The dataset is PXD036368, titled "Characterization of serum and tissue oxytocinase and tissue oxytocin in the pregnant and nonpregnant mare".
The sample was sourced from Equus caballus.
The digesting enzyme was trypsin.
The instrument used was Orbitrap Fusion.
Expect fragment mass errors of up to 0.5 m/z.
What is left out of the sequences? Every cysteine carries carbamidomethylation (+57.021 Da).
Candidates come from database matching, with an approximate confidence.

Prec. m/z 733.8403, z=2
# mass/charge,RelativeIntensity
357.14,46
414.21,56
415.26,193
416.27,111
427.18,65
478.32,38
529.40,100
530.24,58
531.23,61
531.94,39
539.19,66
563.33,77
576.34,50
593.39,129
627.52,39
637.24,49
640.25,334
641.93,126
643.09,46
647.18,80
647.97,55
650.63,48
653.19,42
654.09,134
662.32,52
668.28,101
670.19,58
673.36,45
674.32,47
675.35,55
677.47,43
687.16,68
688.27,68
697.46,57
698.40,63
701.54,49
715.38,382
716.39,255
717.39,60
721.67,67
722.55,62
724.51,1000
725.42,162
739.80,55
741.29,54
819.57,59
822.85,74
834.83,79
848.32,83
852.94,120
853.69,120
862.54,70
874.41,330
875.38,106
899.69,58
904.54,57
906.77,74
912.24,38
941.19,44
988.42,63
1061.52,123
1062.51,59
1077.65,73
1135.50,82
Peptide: LAM(+15.99)FNPDVSWDR (confident)
PTMs: oxidation on M3
Theoretical neutral mass: 1465.6660 Da
Matched intensity: 34%
Backbone bonds with an ion: 6 of 11
Protein match: Cytochrome c oxidase subunit NDUFA4 (NDUFA4, F6ZIP2)
Species: Equus caballus
Fragment ions:
724.51	precursor-H2O++
874.41	y7+
593.39	b5+
641.93	y10++
875.38	y7+ iso1
668.28	y11-H2O++
1135.50	y9+
563.33	y4+
988.42	y8+
904.54	b8+
662.32	y5+
576.34	b5-NH3+
673.36	b6-NH3+